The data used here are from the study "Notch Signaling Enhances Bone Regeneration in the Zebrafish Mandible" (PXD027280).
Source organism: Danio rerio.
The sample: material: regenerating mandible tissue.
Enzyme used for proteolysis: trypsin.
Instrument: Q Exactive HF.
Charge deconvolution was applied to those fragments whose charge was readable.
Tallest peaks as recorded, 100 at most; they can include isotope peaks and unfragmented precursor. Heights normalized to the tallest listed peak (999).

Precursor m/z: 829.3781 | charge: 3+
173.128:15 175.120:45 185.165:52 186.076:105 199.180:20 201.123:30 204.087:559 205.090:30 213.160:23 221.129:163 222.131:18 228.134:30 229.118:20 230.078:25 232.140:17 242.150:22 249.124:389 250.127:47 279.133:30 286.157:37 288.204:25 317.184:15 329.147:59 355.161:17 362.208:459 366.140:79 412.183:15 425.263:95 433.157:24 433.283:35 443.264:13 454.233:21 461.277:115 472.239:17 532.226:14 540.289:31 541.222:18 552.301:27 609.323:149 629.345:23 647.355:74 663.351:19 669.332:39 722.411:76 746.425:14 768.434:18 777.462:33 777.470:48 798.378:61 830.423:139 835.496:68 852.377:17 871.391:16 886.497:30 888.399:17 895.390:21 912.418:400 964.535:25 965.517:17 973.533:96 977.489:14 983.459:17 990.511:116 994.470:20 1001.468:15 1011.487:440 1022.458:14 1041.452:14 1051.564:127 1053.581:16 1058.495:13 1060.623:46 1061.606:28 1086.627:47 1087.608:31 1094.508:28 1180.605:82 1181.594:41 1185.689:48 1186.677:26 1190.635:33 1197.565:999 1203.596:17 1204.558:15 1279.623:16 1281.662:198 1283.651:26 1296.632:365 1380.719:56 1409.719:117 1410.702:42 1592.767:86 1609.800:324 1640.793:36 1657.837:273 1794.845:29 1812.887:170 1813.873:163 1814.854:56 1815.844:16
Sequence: DNVTESELLGYLEK, glycosylated (about 876 Da of glycan, composition uncertain) (90%)
Fragment annotation:
| m/z | ion |
|---|---|
| 204.09 | ox HexNAc |
| 1609.80 | Y0 |
| 1281.66 | y11 |
| 1812.89 | Y1 |
| 609.32 | y5 |
| 1051.56 | y9 |
| 186.08 | ox HexNAc-H2O |
| 1180.61 | y10 |
| 366.14 | ox HexHexNAc |
| 722.41 | y6 |
| 835.50 | y7 |
| 329.15 | b3 |
| 1380.72 | y12 |
| 205.09 | ox HexNAc isotope |
| 552.30 | y4 |
| 230.08 | b2 |
| 964.54 | y8 |
| 541.22 | b5-H2O |
| 983.46 | b9-H2O |
| 888.40 | b8 |
| 1204.56 | b11-NH3 |
| 1001.47 | b9 |
| 412.18 | b4-H2O |
| 1058.50 | b10 |